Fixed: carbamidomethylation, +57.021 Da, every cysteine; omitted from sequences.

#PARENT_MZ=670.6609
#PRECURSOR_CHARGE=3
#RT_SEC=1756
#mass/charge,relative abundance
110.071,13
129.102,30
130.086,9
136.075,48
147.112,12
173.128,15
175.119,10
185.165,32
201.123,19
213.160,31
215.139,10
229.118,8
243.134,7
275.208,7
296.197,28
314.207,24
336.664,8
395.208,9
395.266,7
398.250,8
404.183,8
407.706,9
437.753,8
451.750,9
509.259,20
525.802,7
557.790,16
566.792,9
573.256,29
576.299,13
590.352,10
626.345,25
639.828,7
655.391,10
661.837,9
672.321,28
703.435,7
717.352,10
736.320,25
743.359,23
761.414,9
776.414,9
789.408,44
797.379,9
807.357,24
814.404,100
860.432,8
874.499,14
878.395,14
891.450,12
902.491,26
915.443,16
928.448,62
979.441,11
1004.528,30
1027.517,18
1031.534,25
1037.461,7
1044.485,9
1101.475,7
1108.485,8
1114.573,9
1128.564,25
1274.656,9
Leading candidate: LRQPMYLETAAYGHM[+15.9949]GR (confidence 99%)
Modifications: oxidation on M15; Theoretical neutral mass: 2008.9611 Da; Precursor mass error: -0.1 ppm; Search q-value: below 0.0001; From protein: S-adenosylmethionine synthase (metK, A0A1P8JIW5); Location: 373-389; Organism: Prevotella intermedia; Neutral mass: 2008.961 Da; Stretches of unproven order: L1-Q3, P4-M5, G13-G16
Explained peaks:
y1: 175.119
y5: 573.256
y6: 736.320
y7: 807.357
y7²⁺: 404.183
y8: 878.395
y9: 979.441
y10: 1108.485
b3: 398.250
b5: 626.345
b6: 789.408
b6²⁺: 395.208
b7: 902.491
b7²⁺: 451.750
b8: 1031.534
b9²⁺: 566.792
b11: 1274.656
y5-CH4SO: 509.259
y6-CH4SO: 672.321
y7-CH4SO: 743.359
y9-CH4SO: 915.443
y10-CH4SO: 1044.485
b9-H2O: 1114.573
b9-H2O²⁺: 557.790
a6: 761.414
a7: 874.499
imm(H): 110.071
imm(Y): 136.075

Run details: The sample was obtained from Prevotella intermedia ATCC 25611 = DSM 20706. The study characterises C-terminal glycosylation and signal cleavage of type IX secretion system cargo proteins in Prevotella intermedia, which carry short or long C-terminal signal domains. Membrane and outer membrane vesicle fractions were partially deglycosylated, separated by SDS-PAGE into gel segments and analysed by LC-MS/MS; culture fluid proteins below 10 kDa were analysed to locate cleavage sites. Sample details: strain: ATCC 25611; medium: brain-heart infusion and tryptic soy broth with hemin, vitamin K and cysteine; time: 24 h growth. Cleavage enzyme: trypsin. The instrument was Orbitrap Fusion Lumos.